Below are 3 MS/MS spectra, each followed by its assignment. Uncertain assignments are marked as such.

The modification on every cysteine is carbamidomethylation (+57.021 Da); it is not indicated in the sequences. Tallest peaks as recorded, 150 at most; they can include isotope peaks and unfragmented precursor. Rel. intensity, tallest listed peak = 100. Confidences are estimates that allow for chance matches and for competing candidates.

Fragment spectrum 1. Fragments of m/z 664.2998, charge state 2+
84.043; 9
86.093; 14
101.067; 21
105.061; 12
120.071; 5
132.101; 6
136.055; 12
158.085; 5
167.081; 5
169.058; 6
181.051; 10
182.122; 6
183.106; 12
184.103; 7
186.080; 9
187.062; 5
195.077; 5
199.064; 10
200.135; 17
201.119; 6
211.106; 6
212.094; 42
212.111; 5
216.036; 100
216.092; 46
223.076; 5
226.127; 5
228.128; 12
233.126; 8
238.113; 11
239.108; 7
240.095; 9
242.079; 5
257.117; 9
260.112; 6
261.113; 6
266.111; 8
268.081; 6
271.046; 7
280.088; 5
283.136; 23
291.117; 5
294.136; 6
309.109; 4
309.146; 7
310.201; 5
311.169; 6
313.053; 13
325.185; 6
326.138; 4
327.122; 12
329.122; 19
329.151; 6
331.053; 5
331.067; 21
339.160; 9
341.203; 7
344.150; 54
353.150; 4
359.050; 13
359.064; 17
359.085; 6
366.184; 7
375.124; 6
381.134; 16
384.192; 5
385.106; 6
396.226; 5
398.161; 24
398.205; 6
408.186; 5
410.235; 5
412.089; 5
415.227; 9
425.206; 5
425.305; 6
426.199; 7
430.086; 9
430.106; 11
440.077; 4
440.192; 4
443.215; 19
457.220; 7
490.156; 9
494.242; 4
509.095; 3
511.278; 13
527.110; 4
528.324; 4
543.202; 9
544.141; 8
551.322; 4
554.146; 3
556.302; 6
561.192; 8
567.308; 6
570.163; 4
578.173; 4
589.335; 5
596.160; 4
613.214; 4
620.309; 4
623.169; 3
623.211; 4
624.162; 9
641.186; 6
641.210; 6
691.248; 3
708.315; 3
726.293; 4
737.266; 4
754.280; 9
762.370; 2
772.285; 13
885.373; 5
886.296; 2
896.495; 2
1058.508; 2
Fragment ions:
* 344.150 = b3
* 772.285 = y6
* 754.280 = y6-H2O
* 84.043 = imm. Q-NH3
* 490.156 = y3
* 561.192 = y4
* 426.199 = b4-NH3
* 132.101 = y1
* 375.124 = y2
* 556.302 = b5
* 885.373 = y7
* 425.206 = b4-H2O
Possible identities:
  SQQVLPNADY(+79.97)L: fairly high, 90%
Precursor error: -0.5 ppm
Cleavages seen: 7 of 10
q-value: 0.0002
Order not shown by the fragments: S1-Q3, P6-N7

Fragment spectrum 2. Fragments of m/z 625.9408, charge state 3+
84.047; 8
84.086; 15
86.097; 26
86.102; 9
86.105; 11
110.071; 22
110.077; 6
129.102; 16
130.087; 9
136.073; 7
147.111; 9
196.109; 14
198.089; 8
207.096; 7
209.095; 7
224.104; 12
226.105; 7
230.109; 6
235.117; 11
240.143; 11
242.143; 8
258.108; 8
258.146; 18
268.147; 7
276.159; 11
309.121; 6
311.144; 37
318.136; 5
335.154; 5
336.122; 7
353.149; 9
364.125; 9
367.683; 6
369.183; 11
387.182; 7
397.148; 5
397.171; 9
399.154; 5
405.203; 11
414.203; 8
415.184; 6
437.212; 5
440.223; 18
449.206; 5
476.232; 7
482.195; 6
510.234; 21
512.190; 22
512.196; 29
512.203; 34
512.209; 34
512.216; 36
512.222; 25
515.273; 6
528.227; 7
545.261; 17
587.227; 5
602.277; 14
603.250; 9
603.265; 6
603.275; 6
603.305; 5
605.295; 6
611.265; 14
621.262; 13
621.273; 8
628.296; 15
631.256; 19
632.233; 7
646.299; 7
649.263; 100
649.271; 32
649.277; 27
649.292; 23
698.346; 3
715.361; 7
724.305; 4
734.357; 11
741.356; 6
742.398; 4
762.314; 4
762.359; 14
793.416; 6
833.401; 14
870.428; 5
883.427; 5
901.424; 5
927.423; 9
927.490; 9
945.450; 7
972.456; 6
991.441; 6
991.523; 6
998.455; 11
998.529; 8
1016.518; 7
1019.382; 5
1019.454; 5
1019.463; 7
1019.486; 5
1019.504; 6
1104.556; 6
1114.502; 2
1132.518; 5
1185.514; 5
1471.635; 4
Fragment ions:
* 512.209 = b4
* 649.271 = b5
* 86.097 = imm. L/I
* 110.071 = imm. H
* 510.234 = b9++
* 631.256 = b5-H2O
* 258.146 = y2-H2O
* 545.261 = y5-H3PO4
* 129.102 = y1-H2O
* 762.359 = b6
* 833.401 = b7
* 405.203 = y3
* 240.143 = a2
* 276.159 = y2
* 369.183 = a3
* 734.357 = a6
* 147.111 = y1
* 364.125 = y6-NH3++
* 130.087 = y1-NH3
* 258.108 = AGE internal
* 621.273 = a5
* 945.450 = y9-H3PO4
* 632.233 = b5-NH3
* 387.182 = y3-H2O
* 476.232 = y4
* 646.299 = y6-H3PO4
* 230.109 = y4-NH3++
* 1019.454 = b9
* 1132.518 = b10
* 1471.635 = b13
Possible identities:
  (-17.03)-QREDHIAGEITS(+79.97)AEEK: fairly high, 85%
  (-17.03)-QREDHIAGEIT(+79.97)SAEEK: very low, 15%
The site of the modification is ambiguous.
Precursor error: -2.2 ppm
Cleavages seen: 10 of 15
Order not shown by the fragments: Q1-D4, G8-E9, T11-S12

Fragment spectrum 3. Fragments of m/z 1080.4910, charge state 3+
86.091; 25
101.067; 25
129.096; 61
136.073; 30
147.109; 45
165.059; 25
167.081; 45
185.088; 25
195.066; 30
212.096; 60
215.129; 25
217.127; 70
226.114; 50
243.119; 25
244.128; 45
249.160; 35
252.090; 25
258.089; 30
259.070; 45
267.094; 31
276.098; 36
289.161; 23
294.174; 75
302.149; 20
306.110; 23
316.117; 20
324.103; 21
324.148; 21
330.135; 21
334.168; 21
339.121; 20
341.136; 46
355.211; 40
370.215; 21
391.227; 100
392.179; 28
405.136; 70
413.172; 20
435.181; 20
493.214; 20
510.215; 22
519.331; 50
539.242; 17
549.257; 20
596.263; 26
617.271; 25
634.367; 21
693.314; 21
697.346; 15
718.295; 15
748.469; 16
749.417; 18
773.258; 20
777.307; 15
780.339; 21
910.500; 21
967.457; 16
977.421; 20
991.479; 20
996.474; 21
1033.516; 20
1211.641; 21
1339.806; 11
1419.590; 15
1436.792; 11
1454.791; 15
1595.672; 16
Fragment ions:
* 391.227 = y3
* 294.174 = y2
* 405.136 = b3
* 519.331 = y4
* 147.109 = y1
* 259.070 = b2-NH3
* 276.098 = b2
* 136.073 = imm. Y
* 258.089 = b2-H2O
* 392.179 = YID internal
* 306.110 = M(+15.99)TG internal
* 910.500 = y7
* 634.367 = y5
* 1211.641 = y10
* 302.149 = IMG internal
Possible identities:
  M(+15.99)QEAS(+79.97)NGKDTM(+15.99)TGHWEIMGLYIDKPFK: low, 45%
  M(+15.99)QEASNGKDT(+79.97)M(+15.99)TGHWEIMGLYIDKPFK: very low, 15%
  M(+15.99)QEASNGKDTM(+15.99)T(+79.97)GHWEIMGLYIDKPFK: very low, 15%
  M(+15.99)QEAS(+79.97)NGKDTMTGHWEIM(+15.99)GLYIDKPFK: very low, 10%
The site of the modification is ambiguous.

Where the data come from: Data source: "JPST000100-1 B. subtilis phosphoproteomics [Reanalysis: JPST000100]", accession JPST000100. The sample material stems from Bacillus subtilis. Experimental condition: extract: phosphopeptide enrichment. Digestion protease: trypsin. Which instrument? TripleTOF 5600.